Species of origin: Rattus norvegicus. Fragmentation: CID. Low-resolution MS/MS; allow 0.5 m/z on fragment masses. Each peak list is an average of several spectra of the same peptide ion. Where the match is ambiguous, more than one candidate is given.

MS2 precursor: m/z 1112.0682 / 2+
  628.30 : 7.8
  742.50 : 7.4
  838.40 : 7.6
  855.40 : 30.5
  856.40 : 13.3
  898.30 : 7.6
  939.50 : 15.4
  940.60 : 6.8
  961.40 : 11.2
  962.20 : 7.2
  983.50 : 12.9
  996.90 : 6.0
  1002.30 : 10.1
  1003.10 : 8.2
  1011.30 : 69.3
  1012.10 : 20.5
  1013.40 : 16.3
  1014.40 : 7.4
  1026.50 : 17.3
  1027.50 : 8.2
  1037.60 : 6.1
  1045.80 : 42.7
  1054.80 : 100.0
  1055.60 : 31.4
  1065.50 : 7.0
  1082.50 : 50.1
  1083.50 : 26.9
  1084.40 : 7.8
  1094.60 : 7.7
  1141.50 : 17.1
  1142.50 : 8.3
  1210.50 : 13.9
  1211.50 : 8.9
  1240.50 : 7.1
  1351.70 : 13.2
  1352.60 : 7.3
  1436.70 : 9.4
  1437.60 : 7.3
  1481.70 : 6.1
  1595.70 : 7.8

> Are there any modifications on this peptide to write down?
No, there is none to report.

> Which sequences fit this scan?
#1 HDYVLNIQVKPEPTASEVSP - near certain, 99%

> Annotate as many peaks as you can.
b5 628.30, b7-NH3 838.40, b7 855.40, b7 isotope 856.40, y9-H2O 898.30, b17²⁺ 961.40, b8 983.50, b18²⁺ 1011.30, y10 1013.40, y10 isotope 1014.40, b19²⁺ 1054.80, b9-NH3 1065.50, b9 1082.50, b9 isotope 1083.50, y11 1141.50, y11 isotope 1142.50, b10 1210.50, b10 isotope 1211.50, y12 1240.50, y13-NH3 1351.70, y13-NH3 isotope 1352.60, b12 1436.70, b12 isotope 1437.60, y14 1481.70, y15 1595.70

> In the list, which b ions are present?
b5, b7, b8, b9, b10, b12, b17, b18 and b19.

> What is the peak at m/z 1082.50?
Peak m/z 1082.50 -> b9: the first 9 residues (HDYVLNIQV), charge 1+.

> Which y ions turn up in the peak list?
y10, y11, y12, y14 and y15.

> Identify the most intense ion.
Peak at m/z 1054.80, assigned b19²⁺: the first 19 residues (HDYVLNIQVKPEPTASEVS), charge 2+.